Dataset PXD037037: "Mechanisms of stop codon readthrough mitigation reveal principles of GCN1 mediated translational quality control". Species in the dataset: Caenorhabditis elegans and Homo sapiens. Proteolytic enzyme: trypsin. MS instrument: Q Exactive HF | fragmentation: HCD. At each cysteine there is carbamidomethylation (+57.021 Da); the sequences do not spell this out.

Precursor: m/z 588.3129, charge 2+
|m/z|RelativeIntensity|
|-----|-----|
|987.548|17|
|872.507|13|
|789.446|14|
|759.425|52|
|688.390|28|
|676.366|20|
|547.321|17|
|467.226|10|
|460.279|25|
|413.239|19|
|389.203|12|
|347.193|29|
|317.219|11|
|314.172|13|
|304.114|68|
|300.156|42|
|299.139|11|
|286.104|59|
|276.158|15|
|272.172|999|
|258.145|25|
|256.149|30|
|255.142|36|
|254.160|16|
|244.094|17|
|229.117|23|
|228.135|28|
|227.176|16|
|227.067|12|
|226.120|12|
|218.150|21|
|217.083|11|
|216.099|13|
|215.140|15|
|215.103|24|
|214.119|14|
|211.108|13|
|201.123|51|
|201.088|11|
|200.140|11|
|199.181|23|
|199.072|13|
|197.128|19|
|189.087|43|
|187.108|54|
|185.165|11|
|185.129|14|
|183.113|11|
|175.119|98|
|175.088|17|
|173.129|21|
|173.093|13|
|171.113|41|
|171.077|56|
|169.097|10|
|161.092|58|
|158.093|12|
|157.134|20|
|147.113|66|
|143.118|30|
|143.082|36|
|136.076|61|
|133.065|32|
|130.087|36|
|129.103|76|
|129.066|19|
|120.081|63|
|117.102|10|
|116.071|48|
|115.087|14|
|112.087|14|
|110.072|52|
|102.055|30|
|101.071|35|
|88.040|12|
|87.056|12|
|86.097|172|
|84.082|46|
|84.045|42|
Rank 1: STDIAVEIAEK
Estimated probability: 0.99
Mods: none
Monoisotopic mass: 1174.6081 Da
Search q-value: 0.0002
Precursor neutral mass: 1174.611 Da
Order taken from the database: S1-T2, V6-E7
Explained peaks: {"86.097": "immonium L/I", "129.103": "y1-H2O", "304.114": "b3", "147.113": "y1", "286.104": "b3-H2O", "161.092": "a2", "171.077": "b2-H2O", "759.425": "y7", "84.082": "immonium K-NH3", "189.087": "b2", "84.045": "immonium E-H2O", "300.156": "int(DIA)", "130.087": "y1-NH3", "102.055": "immonium E", "347.193": "y3", "688.390": "y6", "460.279": "y4", "258.145": "y2-H2O", "413.239": "int(IAVE)", "987.548": "y9", "276.158": "y2", "314.172": "int(EIA)", "872.507": "y8", "88.040": "immonium D"}